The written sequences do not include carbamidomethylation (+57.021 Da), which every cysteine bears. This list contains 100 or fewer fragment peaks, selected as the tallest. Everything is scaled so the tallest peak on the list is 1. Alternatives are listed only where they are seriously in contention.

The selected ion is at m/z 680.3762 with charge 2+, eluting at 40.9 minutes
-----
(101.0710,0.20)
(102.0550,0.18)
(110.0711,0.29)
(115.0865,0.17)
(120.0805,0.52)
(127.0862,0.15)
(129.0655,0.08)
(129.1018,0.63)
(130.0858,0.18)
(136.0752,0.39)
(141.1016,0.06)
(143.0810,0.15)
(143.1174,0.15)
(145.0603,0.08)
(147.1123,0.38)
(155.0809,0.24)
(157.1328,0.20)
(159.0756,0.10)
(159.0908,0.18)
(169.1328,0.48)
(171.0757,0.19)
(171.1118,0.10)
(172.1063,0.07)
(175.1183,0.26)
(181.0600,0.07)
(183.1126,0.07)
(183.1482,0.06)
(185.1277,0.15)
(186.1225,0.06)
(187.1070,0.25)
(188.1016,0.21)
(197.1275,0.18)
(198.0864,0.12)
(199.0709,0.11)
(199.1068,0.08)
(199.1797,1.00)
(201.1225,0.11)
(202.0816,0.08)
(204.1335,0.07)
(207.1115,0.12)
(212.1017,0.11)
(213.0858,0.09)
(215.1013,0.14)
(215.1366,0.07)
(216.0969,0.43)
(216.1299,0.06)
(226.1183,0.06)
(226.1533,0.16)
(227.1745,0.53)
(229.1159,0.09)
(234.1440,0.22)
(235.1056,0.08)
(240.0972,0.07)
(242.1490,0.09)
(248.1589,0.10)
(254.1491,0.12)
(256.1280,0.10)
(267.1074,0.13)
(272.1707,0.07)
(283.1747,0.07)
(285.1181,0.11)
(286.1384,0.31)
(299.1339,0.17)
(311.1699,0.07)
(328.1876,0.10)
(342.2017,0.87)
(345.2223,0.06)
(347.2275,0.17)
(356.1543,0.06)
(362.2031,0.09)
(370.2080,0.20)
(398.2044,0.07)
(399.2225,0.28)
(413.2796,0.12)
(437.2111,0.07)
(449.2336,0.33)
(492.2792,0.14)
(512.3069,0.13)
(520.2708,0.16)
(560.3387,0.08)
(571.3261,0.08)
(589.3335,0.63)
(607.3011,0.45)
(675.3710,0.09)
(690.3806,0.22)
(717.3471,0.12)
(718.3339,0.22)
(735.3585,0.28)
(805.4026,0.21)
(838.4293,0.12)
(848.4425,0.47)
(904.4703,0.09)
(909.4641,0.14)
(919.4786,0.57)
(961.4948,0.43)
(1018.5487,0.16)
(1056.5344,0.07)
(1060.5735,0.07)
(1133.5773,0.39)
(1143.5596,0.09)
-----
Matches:
* LLDVALQSASQSK	very high, 99%
PTMs: none; Calculated monoisotopic mass: 1358.7405 Da; Precursor error: -2.0 ppm; Cleavages seen: 11 of 12; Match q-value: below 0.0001; From protein: Coumaryl-coa ligase (CCL1, B7FT13); Protein's organism: Phaeodactylum tricornutum; Measured neutral mass: 1358.738 Da; Stretches of unproven order: none
Fragment annotation: imm Q at 101.0710, y1-H2O at 129.1018, y1-NH3 at 130.0858, y1 at 147.1123, a2 at 199.1797, b2 at 227.1745, y2 at 234.1440, internal DVA at 286.1384, internal LDV at 328.1876, b3 at 342.2017, y3 at 362.2031, internal LDVA at 399.2225, y4 at 449.2336, b5 at 512.3069, y5 at 520.2708, y6 at 607.3011, y7-H2O at 717.3471, y7-NH3 at 718.3339, y7 at 735.3585, y8 at 848.4425, y9 at 919.4786, y10 at 1018.5487, y11 at 1133.5773
Likely also present: SGGPVGVDTPPFTK [z=2] - b2 at 145.0603, b3 at 202.0816, y2 at 248.1589, b4 at 299.1339, b5 at 398.2044, y4 at 492.2792, y5 at 589.3335, y6 at 690.3806, y7 at 805.4026, y8 at 904.4703, y9 at 961.4948

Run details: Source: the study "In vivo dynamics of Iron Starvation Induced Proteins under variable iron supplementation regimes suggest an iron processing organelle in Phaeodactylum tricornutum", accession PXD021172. Organism of origin: Phaeodactylum tricornutum. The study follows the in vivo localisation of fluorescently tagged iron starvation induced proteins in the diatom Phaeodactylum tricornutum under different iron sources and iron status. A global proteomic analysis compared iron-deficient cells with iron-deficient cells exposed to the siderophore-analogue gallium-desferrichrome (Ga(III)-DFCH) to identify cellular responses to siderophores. The sample: material: cells. Digestion: trypsin. Spectra from Q Exactive Plus.